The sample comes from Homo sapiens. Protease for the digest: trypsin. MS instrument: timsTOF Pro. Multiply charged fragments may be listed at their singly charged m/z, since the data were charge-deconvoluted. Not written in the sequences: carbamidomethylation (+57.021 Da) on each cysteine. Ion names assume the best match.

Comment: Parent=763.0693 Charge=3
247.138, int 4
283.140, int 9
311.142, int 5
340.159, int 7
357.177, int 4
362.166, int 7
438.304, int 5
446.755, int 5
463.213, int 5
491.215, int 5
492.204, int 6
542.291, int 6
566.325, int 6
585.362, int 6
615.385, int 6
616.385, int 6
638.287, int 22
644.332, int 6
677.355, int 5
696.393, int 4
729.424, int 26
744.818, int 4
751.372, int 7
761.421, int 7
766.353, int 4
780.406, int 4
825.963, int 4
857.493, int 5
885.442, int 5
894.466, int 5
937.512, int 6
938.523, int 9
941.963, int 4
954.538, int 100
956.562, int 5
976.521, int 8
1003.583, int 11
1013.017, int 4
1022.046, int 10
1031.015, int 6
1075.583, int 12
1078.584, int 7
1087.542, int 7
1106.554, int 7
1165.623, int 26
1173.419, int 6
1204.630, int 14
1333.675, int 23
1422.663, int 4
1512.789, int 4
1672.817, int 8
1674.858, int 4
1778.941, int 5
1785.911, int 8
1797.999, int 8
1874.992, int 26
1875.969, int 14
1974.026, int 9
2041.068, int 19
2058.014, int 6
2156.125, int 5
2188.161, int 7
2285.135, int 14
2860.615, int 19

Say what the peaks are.
615.385 y(5)+ | 729.424 y(6)+ | 857.493 y(7)+ | 954.538 y(8)+ | 542.291 y(9)++ | 761.421 y(13)++ | 2041.068 y(17)+ | 2188.161 y(18)+ | 362.166 b(3)+ | 491.215 b(4)+ | 638.287 b(5)+ | 976.521 b(8)+ | 1075.583 b(9)+ | 1204.630 b(10)+ | 1333.675 b(11)+ | 1672.817 b(14)+ | 1785.911 b(15)+ | 937.512 y(8)-NH3+

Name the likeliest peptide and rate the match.
* VFDEFKPLVEEPQNLIKQN: 99%

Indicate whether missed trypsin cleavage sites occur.
After K17; 1 in total.

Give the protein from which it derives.
Albumin (ALB, P02768), residues 397 to 415.

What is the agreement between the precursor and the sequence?
Calculated m/z: 763.0705; error: -1.5 ppm.

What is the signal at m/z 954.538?
Assignment for m/z 954.538: y(8)+, i.e. the last 8 residues (PQNLIKQN), charge 1+.